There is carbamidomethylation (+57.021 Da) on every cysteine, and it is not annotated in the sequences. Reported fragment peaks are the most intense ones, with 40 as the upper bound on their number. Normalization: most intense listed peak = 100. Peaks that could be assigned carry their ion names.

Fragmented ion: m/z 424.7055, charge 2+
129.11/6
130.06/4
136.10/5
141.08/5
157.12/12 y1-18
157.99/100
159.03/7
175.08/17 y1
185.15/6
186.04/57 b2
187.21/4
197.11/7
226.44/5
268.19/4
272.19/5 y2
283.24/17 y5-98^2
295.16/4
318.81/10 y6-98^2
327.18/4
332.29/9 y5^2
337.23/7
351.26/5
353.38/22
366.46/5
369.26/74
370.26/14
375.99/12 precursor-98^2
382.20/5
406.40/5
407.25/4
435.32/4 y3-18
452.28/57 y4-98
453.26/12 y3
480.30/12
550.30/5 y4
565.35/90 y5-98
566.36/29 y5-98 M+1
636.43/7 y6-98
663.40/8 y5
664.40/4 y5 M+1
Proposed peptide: NALPT[+79.9663]PR [70%]; else SPS[+79.9663]PKPR [15%]; else anything else [15%]
Observed mass: 847.396 Da

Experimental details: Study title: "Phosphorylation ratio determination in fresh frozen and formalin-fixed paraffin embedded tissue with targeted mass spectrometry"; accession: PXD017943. In terms of species, the sample is from Homo sapiens. Instrument for these spectra: Orbitrap Fusion Lumos. Low-resolution MS/MS; allow 0.5 m/z on fragment masses.